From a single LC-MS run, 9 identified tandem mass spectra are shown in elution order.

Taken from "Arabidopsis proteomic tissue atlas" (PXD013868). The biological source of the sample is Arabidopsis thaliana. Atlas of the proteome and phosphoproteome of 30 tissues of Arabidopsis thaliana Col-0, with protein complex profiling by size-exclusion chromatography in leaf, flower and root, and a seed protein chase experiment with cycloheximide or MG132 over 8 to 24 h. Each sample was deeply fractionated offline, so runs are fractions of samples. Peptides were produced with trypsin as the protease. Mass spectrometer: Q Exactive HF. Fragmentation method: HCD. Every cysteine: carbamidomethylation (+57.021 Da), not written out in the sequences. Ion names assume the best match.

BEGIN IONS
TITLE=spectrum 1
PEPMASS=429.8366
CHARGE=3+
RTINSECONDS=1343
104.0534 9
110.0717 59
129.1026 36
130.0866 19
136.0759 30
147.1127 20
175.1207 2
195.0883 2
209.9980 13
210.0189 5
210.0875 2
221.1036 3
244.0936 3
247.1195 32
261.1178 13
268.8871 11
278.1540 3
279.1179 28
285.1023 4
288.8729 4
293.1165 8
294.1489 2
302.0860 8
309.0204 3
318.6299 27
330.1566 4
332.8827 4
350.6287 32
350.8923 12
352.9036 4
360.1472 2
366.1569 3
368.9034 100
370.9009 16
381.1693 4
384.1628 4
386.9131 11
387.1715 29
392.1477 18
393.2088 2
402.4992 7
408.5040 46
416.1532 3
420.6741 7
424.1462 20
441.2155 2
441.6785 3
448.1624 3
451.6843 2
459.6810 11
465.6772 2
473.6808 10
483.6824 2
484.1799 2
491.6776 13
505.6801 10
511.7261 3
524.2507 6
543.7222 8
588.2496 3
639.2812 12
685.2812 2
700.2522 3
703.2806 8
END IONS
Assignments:
y1 +K 147.1127
y2 +M 278.1540
y3 +Y 441.2155
y4 +M[Oxidation] 588.2496
y5 +D 703.2806
y6++ +H 420.6741
b2 +HM[Oxidation] 285.1023
b3 +Y 448.1624
b4++ +H 293.1165
b5 +D 700.2522
b5++ 350.6287
b6++ +M[Oxidation] 424.1462
b7++ +Y 505.6801
y1-H2O 129.1026
y1-NH3 130.0866
y4-CH4SO 524.2507
y5-CH4SO 639.2812
b2-CH4SO 221.1036
parent-CH4SO+++ 408.5040
immonium M 104.0534
immonium H 110.0717
immonium Y 136.0759
Proposed peptide: HM[Oxidation]YHDM[Oxidation]YMK, probability 98%

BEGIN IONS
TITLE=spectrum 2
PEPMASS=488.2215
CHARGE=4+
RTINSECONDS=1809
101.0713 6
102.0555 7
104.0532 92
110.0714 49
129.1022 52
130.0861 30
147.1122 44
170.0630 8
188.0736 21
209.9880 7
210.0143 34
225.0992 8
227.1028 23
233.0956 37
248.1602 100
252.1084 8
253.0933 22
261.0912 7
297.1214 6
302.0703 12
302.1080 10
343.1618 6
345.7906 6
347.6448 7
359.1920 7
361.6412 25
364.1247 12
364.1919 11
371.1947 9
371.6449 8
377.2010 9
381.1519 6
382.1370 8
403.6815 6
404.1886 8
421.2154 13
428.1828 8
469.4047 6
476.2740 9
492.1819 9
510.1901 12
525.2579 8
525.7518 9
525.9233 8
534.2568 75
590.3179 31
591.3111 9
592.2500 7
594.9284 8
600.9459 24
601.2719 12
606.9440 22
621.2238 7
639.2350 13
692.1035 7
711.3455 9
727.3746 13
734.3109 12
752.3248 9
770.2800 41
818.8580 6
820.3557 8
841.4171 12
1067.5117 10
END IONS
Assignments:
y1 +K 147.1122
y2 +T 248.1602
y3 +E 377.2010
y4 +V 476.2740
y5 +N 590.3179
y6 +H 727.3746
y6++ 364.1919
y7 +N 841.4171
y7++ 421.2154
y9 +PE 1067.5117
y9++ 534.2568
y15+++ 606.9440
b2 +ME 261.0912
b6 770.2800
y1-H2O 129.1022
y1-NH3 130.0861
y3-H2O 359.1920
y9-H2O++ 525.2579
y9-NH3++ 525.7518
a2 233.0956
internal DH-CO 225.0992
internal PE 227.1028
internal NH 252.1084
internal DH 253.0933
internal NVE 343.1618
internal EDH-H2O 364.1247
internal QEL 371.1947
internal DHQ 381.1519
internal EDH 382.1370
internal PENHN 592.2500
immonium Q 101.0713
immonium E 102.0555
immonium M 104.0532
immonium H 110.0714
Proposed peptide: MEDHQELPENHNVETK, probability 99%

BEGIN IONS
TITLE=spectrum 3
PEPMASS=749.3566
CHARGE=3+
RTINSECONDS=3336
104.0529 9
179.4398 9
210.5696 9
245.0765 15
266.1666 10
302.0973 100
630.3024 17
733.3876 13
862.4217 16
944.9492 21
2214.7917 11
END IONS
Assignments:
y4++ 266.1666
y6 +SD 733.3876
y7 +E 862.4217
y16++ 944.9492
y16+++ 630.3024
b2 +ED 245.0765
immonium M 104.0529
Proposed peptide: EDIPPKEVSEMEESDVKER, probability 90%

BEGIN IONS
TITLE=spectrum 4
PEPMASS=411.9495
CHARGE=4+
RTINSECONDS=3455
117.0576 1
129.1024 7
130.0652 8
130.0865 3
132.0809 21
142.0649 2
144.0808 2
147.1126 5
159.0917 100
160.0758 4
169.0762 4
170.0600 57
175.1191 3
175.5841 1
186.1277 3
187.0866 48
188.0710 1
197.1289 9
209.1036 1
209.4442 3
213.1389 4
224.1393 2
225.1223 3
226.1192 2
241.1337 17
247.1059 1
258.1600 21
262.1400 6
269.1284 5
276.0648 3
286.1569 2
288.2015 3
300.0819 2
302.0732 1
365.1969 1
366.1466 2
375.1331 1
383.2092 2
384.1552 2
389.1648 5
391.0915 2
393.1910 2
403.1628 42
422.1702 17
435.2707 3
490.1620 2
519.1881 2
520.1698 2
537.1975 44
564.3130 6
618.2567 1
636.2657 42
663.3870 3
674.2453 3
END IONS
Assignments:
y1 +R 175.1191
y2 +L 288.2015
y3 +F 435.2707
y4 +E 564.3130
y5 +V 663.3870
immonium W 159.0917
Proposed peptide: WAHDDDNKVEFLR, probability 90%

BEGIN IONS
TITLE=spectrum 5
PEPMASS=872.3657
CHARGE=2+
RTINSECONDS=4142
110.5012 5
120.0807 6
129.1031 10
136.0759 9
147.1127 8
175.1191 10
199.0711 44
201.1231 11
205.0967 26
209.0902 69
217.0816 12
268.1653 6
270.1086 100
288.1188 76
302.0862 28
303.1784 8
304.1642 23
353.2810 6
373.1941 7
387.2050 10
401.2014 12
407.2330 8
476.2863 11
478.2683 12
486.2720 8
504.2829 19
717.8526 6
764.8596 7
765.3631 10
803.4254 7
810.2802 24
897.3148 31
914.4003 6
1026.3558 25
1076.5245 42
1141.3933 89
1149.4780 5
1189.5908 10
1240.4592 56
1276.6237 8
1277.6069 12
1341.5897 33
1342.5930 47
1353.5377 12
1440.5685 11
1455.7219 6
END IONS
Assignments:
y1 +R 175.1191
y6 810.2802
y7 +S 897.3148
y8 +E 1026.3558
y9 +D 1141.3933
y10 +V 1240.4592
y11 +L 1353.5377
b2 +FG 205.0967
b3 +V 304.1642
b5 +SL 504.2829
b13 1440.5685
b4-H2O 373.1941
b5-H2O 486.2720
a5 476.2863
immonium F 120.0807
Proposed peptide: FGVSLVDESGCECER, probability 99%
Probable co-eluting peptide: DTAISEDDSETVAM[Oxidation]IK (2+, m/z 870.89): y1 147.1127, b2 217.0816, b3 288.1188, b4 401.2014, y3 407.2330, y4 478.2683

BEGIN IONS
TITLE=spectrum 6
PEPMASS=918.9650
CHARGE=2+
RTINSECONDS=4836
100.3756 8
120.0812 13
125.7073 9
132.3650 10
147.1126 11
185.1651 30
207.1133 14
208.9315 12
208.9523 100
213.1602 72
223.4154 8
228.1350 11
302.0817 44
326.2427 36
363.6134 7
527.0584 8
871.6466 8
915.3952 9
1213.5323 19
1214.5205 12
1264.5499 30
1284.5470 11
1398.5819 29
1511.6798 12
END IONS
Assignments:
y1 +K 147.1126
y10 1213.5323
y11 +A 1284.5470
y12 +N 1398.5819
y13 +L 1511.6798
b2 +LV 213.1602
b3 +I 326.2427
a2 185.1651
internal LN 228.1350
Proposed peptide: LVILNANESDYTDLEK, probability 90%

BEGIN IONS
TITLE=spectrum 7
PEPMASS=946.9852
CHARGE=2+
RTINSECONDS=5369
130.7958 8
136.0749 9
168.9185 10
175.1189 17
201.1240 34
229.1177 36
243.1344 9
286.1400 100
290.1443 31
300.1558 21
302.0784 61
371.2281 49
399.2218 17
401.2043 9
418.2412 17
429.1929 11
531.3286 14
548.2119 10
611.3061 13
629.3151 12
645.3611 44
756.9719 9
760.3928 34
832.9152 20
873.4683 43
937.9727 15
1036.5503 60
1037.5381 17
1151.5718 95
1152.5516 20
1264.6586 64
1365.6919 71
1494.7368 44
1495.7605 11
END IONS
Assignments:
y1 +R 175.1189
y2 +D 290.1443
y3 +K 418.2412
y4 +L 531.3286
y5 +N 645.3611
y6 +D 760.3928
y7 +L 873.4683
y8 +Y 1036.5503
y9 +D 1151.5718
y10 +L 1264.6586
y11 +T 1365.6919
y12 +E 1494.7368
y14++ +GL 832.9152
b2 +VE 229.1177
b3 +G 286.1400
b4 +L 399.2218
b6 +ET 629.3151
b6-H2O 611.3061
a2 201.1240
a4 371.2281
parent-H2O++ 937.9727
internal LE 243.1344
internal EGL 300.1558
internal GLET 401.2043
immonium Y 136.0749
Proposed peptide: VEGLETLDYLDNLKDR, probability 99%

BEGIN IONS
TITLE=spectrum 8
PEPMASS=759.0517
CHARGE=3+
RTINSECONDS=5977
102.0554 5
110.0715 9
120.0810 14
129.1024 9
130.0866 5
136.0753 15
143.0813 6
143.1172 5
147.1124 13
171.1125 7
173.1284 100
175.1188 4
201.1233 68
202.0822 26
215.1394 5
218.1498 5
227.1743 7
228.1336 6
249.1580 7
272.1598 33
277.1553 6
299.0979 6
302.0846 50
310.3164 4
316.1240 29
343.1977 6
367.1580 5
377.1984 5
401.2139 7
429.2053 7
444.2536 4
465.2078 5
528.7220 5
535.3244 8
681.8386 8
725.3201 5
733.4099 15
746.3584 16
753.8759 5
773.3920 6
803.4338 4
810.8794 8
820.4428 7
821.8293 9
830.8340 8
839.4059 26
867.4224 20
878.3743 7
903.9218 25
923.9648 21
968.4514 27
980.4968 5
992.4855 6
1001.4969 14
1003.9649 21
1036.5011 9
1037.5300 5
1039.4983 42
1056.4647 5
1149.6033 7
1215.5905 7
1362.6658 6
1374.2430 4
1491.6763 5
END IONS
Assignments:
y1 +K 147.1124
y2 +A 218.1498
y5 +FGL 535.3244
y8 +VAD 820.4428
y15++ 810.8794
y16++ +L 867.4224
y17++ +L 923.9648
y18++ +I 980.4968
y19++ +N 1037.5300
b2 +SN 202.0822
b3 +N 316.1240
b4 +I 429.2053
y1-H2O 129.1024
y1-NH3 130.0866
y2-NH3 201.1233
y8-NH3 803.4338
b3-NH3 299.0979
a4 401.2139
immonium E 102.0554
immonium H 110.0715
immonium F 120.0810
Proposed peptide: SNNILLDSNFEAHVADFGLAK, probability 90%
Probable co-eluting peptide: SLAAEESVEFDVEVDNSGRPK (3+, m/z 760.03): b3 272.1598, b4 343.1977, y9 1001.4969, y11 1215.5905, y12 1362.6658

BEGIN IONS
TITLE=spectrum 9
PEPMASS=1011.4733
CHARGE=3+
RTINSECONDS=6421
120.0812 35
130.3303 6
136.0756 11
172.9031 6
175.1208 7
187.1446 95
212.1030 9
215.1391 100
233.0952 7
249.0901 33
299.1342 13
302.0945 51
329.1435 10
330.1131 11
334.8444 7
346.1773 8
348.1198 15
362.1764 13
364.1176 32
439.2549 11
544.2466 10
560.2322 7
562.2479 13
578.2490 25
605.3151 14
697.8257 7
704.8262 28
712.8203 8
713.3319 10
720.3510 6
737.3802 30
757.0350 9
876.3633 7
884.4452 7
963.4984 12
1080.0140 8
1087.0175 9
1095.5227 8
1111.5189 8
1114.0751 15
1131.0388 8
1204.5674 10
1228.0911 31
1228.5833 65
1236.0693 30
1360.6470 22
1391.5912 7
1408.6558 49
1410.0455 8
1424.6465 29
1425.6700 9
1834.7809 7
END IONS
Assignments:
y1 +R 175.1208
y5 605.3151
y6 +D 720.3510
y9 +FEV 1095.5227
y12 +PTD 1408.6558
y12++ 704.8262
y21++ 1228.0911
b2 +TL 215.1391
b3 +M[Oxidation] 362.1764
b5 +TD 578.2490
b8 +PNS 876.3633
b5-H2O 560.2322
a2 187.1446
internal PN 212.1030
internal M[Oxidation]T 249.0901
internal PNS 299.1342
internal M[Oxidation]TD 364.1176
internal PIID 439.2549
immonium F 120.0812
immonium Y 136.0756
y21++ iso1 1228.5833
Proposed peptide: TLM[Oxidation]TDPNSPIIDFYPTDFEVDMNGKR, probability 90%